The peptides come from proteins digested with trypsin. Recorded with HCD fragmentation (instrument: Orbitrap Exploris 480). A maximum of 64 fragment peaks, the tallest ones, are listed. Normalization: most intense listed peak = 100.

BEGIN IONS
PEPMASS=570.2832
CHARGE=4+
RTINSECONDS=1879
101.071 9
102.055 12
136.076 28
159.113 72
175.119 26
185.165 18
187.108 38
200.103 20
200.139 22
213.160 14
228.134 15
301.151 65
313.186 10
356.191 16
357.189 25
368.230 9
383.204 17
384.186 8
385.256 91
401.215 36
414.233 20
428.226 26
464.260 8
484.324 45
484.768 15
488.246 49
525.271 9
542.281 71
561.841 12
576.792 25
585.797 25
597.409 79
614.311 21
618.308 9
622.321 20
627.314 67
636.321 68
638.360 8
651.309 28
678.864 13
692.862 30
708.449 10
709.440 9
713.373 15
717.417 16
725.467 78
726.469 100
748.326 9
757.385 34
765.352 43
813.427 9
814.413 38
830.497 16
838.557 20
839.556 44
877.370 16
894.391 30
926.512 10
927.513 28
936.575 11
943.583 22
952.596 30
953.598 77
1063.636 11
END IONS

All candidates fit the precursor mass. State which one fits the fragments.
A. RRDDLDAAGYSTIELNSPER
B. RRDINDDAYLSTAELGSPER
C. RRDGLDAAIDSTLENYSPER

RRDGLDAAIDSTLENYSPER, labeled C.

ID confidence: firm, 99%
Annotated peaks: E immonium 102.055 | Y immonium 136.076 | y1 175.119 | b6 2+ 357.189 | y3-H2O 383.204 | y3-NH3 384.186 | y3 401.215 | b8 2+ 428.226 | b9 2+ 484.768 | y4 488.246 | b10 2+ 542.281 | b11-H2O 2+ 576.792 | b11 2+ 585.797 | b12-H2O 2+ 627.314 | b12 2+ 636.321 | y5 651.309 | b13 2+ 692.862 | b6 713.373 | y6-NH3 748.326 | b14 2+ 757.385 | y6 765.352 | b15 2+ 814.413 | y7-NH3 877.370 | y7 894.391
Probably co-isolated: SVNLQLVPIR/2 at m/z 569.85, with b2 187.108 | b3 301.151 | y3 385.256 | b4 414.233 | y4 484.324 | y5 597.409 | y6 725.467 | y7 838.557 | y8 952.596